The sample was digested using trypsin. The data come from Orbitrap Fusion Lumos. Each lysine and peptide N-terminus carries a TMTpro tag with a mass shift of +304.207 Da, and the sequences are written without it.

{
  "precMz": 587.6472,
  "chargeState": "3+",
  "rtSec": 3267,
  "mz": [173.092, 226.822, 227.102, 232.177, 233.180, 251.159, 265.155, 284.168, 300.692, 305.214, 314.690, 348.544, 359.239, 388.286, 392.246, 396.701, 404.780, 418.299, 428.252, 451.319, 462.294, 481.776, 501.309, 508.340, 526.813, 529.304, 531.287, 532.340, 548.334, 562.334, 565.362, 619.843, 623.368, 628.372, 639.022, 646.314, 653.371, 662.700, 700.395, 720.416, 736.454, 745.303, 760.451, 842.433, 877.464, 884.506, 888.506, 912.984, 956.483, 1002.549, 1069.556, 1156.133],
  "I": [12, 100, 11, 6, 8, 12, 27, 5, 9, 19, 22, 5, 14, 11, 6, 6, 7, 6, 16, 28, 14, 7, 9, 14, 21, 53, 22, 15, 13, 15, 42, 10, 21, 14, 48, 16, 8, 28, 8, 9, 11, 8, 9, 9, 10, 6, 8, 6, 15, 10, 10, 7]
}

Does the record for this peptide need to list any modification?
Yes (oxidation on M6).

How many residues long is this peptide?
Length: 13 residues.

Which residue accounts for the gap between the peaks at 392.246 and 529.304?
The separation is 137.058, consistent with histidine (H) at residue mass 137.059.

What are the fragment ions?
359.239 y3 +ALR; 531.287 y5 +GD; 646.314 y6 +D; 392.246 b1 +S; 529.304 b2 +H; 265.155 b2^2; 628.372 b3 +V; 314.690 b3^2; 428.252 b5^2 +IN; 842.433 y8-CH4SO; 956.483 y9-CH4SO; 1069.556 y10-CH4SO; 501.309 a2; 305.214 tag ion

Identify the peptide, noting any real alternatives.
SHVINM[Oxidation]LDGDALR, 0.99